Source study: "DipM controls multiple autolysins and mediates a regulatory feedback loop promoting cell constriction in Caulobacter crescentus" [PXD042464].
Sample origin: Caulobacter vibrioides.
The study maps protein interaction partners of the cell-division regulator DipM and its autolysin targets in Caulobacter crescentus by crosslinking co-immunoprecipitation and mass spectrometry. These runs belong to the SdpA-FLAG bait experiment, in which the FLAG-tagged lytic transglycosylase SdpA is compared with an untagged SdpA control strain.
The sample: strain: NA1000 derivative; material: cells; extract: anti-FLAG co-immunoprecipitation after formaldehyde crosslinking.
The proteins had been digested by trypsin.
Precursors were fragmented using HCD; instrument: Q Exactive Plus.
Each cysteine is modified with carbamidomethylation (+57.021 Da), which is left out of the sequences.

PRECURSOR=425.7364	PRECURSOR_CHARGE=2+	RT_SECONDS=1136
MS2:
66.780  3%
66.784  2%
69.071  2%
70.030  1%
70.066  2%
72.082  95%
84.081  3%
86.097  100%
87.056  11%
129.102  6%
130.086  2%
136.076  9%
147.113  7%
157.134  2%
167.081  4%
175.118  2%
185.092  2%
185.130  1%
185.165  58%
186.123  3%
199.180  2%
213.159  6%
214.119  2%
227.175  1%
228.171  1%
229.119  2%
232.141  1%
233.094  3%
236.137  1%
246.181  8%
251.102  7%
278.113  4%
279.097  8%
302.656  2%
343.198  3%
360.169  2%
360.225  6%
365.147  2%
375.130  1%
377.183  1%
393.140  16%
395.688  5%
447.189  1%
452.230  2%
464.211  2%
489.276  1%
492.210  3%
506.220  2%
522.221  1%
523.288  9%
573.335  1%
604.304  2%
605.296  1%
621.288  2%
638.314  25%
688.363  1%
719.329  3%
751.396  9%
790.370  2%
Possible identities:
- VIDYNVK [secure]
Formula: C39H63N9O12; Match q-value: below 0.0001; Source protein: Electron transfer flavoprotein subunit beta (CCNA_00764, A0A0H3C4K0); Precursor neutral mass: 849.458 Da
Interpreted peaks: y1 at 147.113 | y2 at 246.181 | y3 at 360.225 | y4 at 523.288 | y5 at 638.314 | y6 at 751.396 | b2 at 213.159 | b5 at 605.296 | y1-H2O at 129.102 | y1-NH3 at 130.086 | y2-H2O at 228.171 | y3-NH3 at 343.198 | y5-NH3 at 621.288 | a2 at 185.165 | int. NV-CO at 186.123 | int. NV at 214.119 | int. ID at 229.119 | int. DY-CO at 251.102 | int. YN at 278.113 | int. DY at 279.097 | int. YNV at 377.183 | int. DYN at 393.140 | int. DYNV at 492.210 | imm V at 72.082 | imm K-NH3 at 84.081 | imm L/I at 86.097 | imm N at 87.056 | imm Y at 136.076